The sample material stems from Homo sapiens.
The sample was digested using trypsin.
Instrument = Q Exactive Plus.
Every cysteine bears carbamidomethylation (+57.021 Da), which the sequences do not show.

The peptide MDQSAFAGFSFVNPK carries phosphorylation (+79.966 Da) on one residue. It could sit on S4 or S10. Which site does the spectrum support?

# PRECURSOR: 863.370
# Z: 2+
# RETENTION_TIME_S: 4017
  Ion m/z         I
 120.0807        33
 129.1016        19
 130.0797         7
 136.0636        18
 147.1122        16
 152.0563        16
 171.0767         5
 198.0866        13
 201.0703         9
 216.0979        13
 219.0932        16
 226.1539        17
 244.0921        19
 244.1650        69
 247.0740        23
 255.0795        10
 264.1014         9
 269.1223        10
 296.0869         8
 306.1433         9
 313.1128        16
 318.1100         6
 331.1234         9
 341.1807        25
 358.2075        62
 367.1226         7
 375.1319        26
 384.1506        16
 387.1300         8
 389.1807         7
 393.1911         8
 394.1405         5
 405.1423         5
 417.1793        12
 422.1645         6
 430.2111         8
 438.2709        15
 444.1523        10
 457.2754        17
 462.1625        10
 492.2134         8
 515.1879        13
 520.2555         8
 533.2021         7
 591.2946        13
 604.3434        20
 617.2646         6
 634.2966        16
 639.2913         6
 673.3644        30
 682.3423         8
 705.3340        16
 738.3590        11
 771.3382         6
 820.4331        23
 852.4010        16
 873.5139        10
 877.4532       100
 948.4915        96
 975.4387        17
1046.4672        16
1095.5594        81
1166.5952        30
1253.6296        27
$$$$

Take b4 at 462.1625, y8 at 975.4387 and y9 at 1046.4672: this evidence fits S10 and not S4. The modification lies on S10, hence MDQSAFAGFS(ph)FVNPK.

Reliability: 0.99
Assigned peaks: {"120.08": "immonium F", "129.10": "y1-H2O", "147.11": "y1", "198.09": "int. QS-H2O", "216.10": "int. QS", "226.15": "y2-H2O", "244.09": "int. DQ", "244.17": "y2", "247.07": "b2", "306.14": "int. SAF", "313.11": "int. DQS-H2O", "331.12": "int. DQS", "341.18": "y3-NH3", "358.21": "y3", "375.13": "b3", "444.15": "b4-H2O", "457.28": "y4", "462.16": "b4", "515.19": "b5-H2O", "533.20": "b5", "604.34": "y5", "673.36": "y6-H3PO4", "771.34": "y6", "820.43": "y7-H3PO4", "877.45": "y8-H3PO4", "948.49": "y9-H3PO4", "975.44": "y8", "1046.47": "y9", "1095.56": "y10-H3PO4", "1166.60": "y11-H3PO4", "1253.63": "y12-H3PO4"}